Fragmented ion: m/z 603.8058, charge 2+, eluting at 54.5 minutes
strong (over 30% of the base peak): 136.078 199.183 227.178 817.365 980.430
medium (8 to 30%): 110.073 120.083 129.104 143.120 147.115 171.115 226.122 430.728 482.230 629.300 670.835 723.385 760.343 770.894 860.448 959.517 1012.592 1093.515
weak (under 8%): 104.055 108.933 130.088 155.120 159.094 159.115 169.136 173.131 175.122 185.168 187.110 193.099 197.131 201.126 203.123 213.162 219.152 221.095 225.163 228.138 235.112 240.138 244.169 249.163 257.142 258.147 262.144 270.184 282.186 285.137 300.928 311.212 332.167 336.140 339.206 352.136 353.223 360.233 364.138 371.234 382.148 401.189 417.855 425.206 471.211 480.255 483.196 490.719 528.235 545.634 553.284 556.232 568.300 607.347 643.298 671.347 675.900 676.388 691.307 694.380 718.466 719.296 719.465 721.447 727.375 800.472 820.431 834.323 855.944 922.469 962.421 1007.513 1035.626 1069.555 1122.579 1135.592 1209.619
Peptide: LLYGMFGYDK
Probability correct: 0.99
PTMs: none
Chemical formula: C58H83N11O15S
Theoretical neutral mass: 1205.5791 Da
Error: +14.9 ppm
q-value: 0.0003
Observed mass: 1205.597 Da
Fragment ions: 147.115 is y(1), 262.144 is y(2), 425.206 is y(3), 482.230 is y(4), 629.300 is y(5), 760.343 is y(6), 817.365 is y(7), 980.430 is y(8), 490.719 is y(8)²⁺, 1093.515 is y(9), 227.178 is b(2), 129.104 is y(1)-H2O, 130.088 is y(1)-NH3, 962.421 is y(8)-H2O, 199.183 is a(2), 193.099 is internal YG-CO, 221.095 is internal YG, 336.140 is internal GMF, 352.136 is internal YGM, 483.196 is internal FGYD, 104.055 is immonium M, 120.083 is immonium F, 136.078 is immonium Y

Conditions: Sample details: material: bacterial cells; medium: meat simulation medium; time: exponential growth phase. Cleaved with trypsin. Fragmentation was carried out by HCD, with Q Exactive HF-X as the instrument.